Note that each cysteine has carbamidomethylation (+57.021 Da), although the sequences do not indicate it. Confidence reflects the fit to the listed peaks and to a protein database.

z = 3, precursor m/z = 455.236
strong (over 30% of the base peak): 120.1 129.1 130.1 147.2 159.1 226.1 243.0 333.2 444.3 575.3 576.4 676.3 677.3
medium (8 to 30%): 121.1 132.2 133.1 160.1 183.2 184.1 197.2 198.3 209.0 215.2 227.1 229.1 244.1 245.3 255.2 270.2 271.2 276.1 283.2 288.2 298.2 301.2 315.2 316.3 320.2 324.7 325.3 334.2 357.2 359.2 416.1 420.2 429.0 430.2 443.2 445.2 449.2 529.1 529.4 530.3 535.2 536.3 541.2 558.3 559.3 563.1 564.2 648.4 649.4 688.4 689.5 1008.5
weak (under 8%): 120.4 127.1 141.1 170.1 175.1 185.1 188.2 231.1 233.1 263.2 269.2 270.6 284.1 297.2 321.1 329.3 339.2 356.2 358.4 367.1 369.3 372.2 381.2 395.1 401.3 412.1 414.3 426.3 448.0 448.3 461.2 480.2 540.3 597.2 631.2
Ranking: {"LDKGDFLNQWK": "almost certain, 99%"}
Elemental formula: C63H94N16O18
Monoisotopic mass: 1362.6932 Da
Source protein: Beta-adaptin appendage C-terminal subdomain domain-containing protein (AB1Y20_007749, A0AB34IUV0)
Taxon: Prymnesium parvum
Precursor neutral mass: 1362.686 Da
Residues whose order the peaks leave open: L1-D2, D5-F6
Labelled peaks:
147.2: y1
333.2: y2
461.2: y3
231.1: y3^2+
575.3: y4
288.2: y4^2+
688.4: y5
229.1: b2
357.2: b3
414.3: b4
676.3: b6
395.1: b7^2+
129.1: y1-H2O
315.2: y2-H2O
329.3: a3
443.2: y3-H2O or b8-H2O^2+
120.1: imm(F)
159.1: imm(W)

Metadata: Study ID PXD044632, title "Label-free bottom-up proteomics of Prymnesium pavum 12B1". The sample analysed here came from Prymnesium parvum. The proteins underwent trypsin digestion. Data were collected with HCD fragmentation on Orbitrap Fusion. Fragment m/z values are accurate only to about 0.5.